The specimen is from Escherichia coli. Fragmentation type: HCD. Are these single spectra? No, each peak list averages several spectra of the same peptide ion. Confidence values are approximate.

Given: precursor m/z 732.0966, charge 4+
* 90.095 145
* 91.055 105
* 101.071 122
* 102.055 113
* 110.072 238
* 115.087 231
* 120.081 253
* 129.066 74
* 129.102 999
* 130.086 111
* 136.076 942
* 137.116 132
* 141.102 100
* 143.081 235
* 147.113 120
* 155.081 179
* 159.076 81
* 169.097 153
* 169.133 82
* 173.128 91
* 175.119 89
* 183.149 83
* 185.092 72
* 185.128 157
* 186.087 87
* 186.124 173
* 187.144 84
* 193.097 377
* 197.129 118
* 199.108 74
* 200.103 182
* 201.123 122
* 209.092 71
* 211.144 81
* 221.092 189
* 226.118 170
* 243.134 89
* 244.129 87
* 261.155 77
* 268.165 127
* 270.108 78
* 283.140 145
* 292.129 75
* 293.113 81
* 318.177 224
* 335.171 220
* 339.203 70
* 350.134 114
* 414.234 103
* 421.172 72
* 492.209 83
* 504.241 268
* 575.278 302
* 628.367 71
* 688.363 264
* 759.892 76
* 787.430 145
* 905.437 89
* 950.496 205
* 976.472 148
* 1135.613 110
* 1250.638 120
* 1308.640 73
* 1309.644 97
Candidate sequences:
1. DITLAM[Oxidation]DCAASEFYKDGKYVLAGEGNK [0.90]
Mods: oxidation on M6
Backbone bonds with an ion: 10 of 26
Species: Escherichia coli
Peak assignments: 102.055 -> imm. E; 120.081 -> imm. F; 129.102 -> y1-H2O; 130.086 -> y1-NH3; 136.076 -> imm. Y; 147.113 -> y1; 201.123 -> a2; 244.129 -> y2-NH3; 261.155 -> y2; 318.177 -> y3; 504.241 -> y5; 575.278 -> y6; 688.363 -> y7; 787.430 -> y8; 950.496 -> y9; 1135.613 -> y11; 1250.638 -> y12